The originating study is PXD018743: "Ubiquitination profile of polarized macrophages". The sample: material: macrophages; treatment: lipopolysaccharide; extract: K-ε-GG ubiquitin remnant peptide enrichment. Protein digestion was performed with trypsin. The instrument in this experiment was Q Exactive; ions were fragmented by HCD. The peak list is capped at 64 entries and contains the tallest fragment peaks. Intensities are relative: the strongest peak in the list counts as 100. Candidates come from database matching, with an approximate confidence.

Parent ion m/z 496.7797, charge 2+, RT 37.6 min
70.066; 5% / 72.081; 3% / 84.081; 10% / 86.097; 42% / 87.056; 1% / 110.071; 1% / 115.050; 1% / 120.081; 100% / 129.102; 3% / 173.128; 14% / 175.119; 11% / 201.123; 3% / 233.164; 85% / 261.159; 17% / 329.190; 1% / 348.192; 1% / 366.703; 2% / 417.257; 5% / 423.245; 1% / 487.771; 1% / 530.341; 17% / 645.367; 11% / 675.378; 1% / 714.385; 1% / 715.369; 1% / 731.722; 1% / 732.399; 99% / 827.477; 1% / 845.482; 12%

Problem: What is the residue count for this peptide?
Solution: The peptide is 7 residues long.

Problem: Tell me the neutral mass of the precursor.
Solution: Neutral mass: 991.545 Da; formula: (m/z − 1.00728) × 2.

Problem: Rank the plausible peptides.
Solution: FLSDLK[+114.0429]R
Confidence: confident
Also possible: -

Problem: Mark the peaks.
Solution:
imm L/I: 86.097
imm F: 120.081
internal LS-28: 173.128
y1: 175.119
internal LS: 201.123
a2: 233.164
b2: 261.159
b3: 348.192
y5(2+): 366.703
y2: 417.257
y6(2+): 423.245
precursor-18(2+): 487.771
y3: 530.341
y4: 645.367
y5-18: 714.385
y5-17: 715.369
y5: 732.399
y6-18: 827.477
y6: 845.482

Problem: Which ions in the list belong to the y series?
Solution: y1, y2, y3, y4, y5 and y6.